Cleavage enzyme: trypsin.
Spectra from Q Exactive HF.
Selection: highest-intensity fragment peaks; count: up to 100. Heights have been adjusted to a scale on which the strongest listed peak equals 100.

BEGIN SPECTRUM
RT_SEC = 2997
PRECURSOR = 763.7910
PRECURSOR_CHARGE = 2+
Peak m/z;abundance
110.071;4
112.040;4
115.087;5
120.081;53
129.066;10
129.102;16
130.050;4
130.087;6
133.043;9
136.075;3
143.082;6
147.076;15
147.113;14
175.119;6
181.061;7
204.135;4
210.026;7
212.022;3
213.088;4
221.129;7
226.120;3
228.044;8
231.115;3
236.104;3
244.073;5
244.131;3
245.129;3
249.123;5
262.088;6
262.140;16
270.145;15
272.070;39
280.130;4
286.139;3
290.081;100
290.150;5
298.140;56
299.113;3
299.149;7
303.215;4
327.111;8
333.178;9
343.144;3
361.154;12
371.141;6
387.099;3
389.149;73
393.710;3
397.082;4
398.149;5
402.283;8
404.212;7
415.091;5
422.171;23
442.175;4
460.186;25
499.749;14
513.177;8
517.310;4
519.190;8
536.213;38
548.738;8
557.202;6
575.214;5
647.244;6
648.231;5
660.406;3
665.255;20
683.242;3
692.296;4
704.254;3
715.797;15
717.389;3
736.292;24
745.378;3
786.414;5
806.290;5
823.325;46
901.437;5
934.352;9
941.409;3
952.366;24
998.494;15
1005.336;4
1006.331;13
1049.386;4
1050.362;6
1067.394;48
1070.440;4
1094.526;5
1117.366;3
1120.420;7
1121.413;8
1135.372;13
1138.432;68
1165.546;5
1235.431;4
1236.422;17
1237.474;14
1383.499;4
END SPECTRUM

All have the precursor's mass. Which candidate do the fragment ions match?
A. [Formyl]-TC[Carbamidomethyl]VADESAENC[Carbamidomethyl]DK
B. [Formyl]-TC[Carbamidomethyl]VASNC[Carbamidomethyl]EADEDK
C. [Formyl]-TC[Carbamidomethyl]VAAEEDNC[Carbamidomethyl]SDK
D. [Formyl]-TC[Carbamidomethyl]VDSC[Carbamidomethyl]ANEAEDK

Answer A: [Formyl]-TC[Carbamidomethyl]VADESAENC[Carbamidomethyl]DK. Looking at matched b and y ions, we get 16 for A, 8 for B, 8 for C and 6 for D.

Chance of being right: 85%
Fragment assignments:
129.102 → y1-H2O
130.050 → b1
130.087 → y1-NH3
133.043 → imm C(cam)
147.113 → y1
244.131 → y2-H2O
262.088 → a2
262.140 → y2
272.070 → b2-H2O
286.139 → internal VAD
290.081 → b2
361.154 → a3
371.141 → b3-H2O
389.149 → b3
422.171 → y3
442.175 → b4-H2O
460.186 → b4
519.190 → y4-NH3
536.213 → y4
557.202 → b5-H2O
575.214 → b5
647.244 → y5-H2O
648.231 → y5-NH3
665.255 → y5
704.254 → b6
736.292 → y6
806.290 → y7-NH3
823.325 → y7
934.352 → y8-H2O
952.366 → y8
1049.386 → y9-H2O
1050.362 → y9-NH3
1067.394 → y9
1120.420 → y10-H2O
1121.413 → y10-NH3
1138.432 → y10